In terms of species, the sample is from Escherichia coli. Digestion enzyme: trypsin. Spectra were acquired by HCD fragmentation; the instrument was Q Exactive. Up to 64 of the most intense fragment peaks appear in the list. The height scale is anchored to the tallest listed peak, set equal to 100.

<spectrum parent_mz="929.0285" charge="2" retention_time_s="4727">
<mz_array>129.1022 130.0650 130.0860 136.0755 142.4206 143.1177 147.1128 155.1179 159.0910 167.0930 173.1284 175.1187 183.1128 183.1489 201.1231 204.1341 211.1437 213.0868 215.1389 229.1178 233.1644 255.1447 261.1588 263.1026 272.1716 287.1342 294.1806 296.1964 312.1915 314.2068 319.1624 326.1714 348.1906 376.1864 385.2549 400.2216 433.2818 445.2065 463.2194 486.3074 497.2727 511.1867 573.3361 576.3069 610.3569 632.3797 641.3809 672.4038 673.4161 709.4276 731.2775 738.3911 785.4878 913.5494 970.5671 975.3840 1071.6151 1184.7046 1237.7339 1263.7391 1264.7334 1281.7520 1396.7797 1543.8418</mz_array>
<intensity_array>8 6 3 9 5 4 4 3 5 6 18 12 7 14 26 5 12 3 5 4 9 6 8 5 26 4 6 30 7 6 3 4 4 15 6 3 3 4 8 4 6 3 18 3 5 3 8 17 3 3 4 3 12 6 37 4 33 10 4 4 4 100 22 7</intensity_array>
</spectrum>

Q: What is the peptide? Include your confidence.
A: LSLFDPLTGQIVSTIPR
Confidence: 99%

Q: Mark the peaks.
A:
173.1284: a2
175.1187: y1
183.1128: b2-H2O
183.1489: PL-CO internal
201.1231: b2
211.1437: PL internal
213.0868: DP internal
215.1389: LT internal
233.1644: LF-CO internal
255.1447: y2-NH3
261.1588: LF internal
263.1026: FD internal
272.1716: y2
287.1342: TGQ internal
294.1806: PLT-H2O internal
296.1964: b3-H2O
312.1915: PLT internal
314.2068: b3
326.1714: DPL internal
348.1906: SLF internal
376.1864: LFD internal
385.2549: y3
400.2216: LTGQ internal
463.2194: SLFD internal
486.3074: y4
497.2727: PLTGQ internal
573.3361: y5
576.3069: b5
610.3569: PLTGQI internal
632.3797: y12-H2O^2+
641.3809: y12^2+
672.4038: y6
785.4878: y7
913.5494: y8
970.5671: y9
1071.6151: y10
1184.7046: y11
1263.7391: y12-H2O
1264.7334: y12-NH3
1281.7520: y12
1396.7797: y13
1543.8418: y14

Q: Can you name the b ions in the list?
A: b2, b3 and b5.

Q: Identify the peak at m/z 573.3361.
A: That peak, m/z 573.3361, is y5: the last 5 residues (STIPR), charge 1+.

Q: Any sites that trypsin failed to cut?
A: None.

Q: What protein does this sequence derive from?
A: UvrABC system protein B (uvrB, P0A8F9), residues 224 to 240.